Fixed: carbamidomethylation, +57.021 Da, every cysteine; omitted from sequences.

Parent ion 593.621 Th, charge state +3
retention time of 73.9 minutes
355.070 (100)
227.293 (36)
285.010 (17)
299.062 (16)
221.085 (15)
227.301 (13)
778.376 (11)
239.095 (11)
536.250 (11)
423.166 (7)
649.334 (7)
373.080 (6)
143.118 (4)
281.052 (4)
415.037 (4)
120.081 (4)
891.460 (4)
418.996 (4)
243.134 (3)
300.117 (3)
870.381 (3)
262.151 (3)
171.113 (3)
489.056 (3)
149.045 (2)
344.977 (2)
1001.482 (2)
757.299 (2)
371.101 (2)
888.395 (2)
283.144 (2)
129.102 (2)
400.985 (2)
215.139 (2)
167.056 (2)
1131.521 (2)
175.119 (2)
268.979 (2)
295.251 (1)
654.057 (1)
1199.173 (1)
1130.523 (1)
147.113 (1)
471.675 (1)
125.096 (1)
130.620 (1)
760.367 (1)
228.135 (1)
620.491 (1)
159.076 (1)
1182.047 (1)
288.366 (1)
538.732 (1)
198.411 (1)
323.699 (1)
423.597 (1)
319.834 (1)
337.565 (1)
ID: GLGTDEDSLIEIICSR[Deamidated] (unlikely)
Marked peaks: 778.376 [y6], 536.250 [y4], 423.166 [y3], 649.334 [y5], 143.118 [a2], 891.460 [y7], 870.381 [b9-18], 171.113 [b2], 1001.482 [b10], 757.299 [b8-18], 888.395 [b9], 1131.521 [b11+i], 1130.523 [b11], 760.367 [y6-18], 228.135 [b3], 159.076 [y1-17]

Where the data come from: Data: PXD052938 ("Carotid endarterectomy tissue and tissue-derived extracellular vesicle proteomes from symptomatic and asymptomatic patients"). This sample is of Homo sapiens origin. Digestion was done with trypsin. Fragmentation: HCD; instrument: Orbitrap Exploris 480.